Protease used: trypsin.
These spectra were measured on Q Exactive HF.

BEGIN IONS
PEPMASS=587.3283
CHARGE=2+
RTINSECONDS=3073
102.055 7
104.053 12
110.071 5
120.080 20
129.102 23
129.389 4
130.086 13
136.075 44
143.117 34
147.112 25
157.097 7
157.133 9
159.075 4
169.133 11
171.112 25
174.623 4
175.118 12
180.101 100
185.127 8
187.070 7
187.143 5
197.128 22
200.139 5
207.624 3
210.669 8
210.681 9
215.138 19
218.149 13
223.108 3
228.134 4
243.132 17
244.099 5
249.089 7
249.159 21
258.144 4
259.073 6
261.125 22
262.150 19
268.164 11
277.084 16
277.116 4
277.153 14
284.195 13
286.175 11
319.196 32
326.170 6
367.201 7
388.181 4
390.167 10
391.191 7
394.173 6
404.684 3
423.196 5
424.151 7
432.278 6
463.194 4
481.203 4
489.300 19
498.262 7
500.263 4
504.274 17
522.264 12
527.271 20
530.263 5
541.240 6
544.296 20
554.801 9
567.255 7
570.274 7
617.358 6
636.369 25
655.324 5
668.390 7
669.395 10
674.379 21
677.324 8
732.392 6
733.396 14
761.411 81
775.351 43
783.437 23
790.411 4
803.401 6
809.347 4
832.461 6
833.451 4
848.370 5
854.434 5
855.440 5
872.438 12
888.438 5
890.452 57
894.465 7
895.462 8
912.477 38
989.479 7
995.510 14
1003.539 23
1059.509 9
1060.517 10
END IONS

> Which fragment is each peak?
175.118: y1 +R
262.150: y2 +S
391.191: y3 +E
504.274: y4 +L
617.358: y5 +L
674.379: y6 +G
761.411: y7 +S
890.452: y8 +E
1003.539: y9 +L
171.112: b2 +GL
284.195: b3 +L
500.263: b5 +ES
872.438: y8-H2O
143.117: a2
258.144: internal SGL
102.055: imm. E

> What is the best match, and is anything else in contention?
GLLESGLLESR
Est. probability: 99%
Other possibilities: none

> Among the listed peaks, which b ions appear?
b2, b3 and b5.

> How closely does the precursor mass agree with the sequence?
From the calculated m/z, 587.3273, an error of +1.7 ppm follows.

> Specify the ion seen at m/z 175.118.
The ion y1 accounts for m/z 175.118: the last residue (R), charge 1+.